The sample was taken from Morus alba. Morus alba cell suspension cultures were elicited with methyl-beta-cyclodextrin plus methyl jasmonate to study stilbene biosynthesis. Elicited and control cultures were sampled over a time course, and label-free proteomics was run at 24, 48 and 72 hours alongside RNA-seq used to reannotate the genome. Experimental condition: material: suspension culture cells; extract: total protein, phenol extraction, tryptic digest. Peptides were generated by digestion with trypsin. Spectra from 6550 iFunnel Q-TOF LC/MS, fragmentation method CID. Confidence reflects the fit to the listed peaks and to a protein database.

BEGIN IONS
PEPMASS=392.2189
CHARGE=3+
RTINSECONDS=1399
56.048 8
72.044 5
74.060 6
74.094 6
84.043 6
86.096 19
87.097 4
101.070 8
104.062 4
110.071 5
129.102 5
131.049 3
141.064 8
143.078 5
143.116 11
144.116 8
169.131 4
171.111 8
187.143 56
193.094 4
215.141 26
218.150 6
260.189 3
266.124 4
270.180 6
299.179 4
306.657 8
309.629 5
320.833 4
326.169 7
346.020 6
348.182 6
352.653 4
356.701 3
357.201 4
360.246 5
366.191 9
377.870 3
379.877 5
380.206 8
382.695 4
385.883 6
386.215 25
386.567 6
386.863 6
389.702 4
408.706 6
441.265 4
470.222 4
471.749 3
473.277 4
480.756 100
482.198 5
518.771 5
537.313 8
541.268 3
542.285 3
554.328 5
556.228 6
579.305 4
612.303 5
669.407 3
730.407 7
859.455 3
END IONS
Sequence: TLTEEALNRK, medium, 80%
Measured neutral mass: 1173.635 Da
What each peak is: y(1)(2+) (74.060) | immonium E-H2O (84.043) | immonium L/I (86.096) | y(1)-H2O (129.102) | a(2) (187.143) | b(2) (215.141) | y(6)-H2O(2+) (356.701) | y(6)-NH3(2+) (357.201) | precursor-H2O(3+) (386.215) | y(8)-H2O(2+) (471.749) | y(8)(2+) (480.756) | y(6) (730.407) | y(7) (859.455)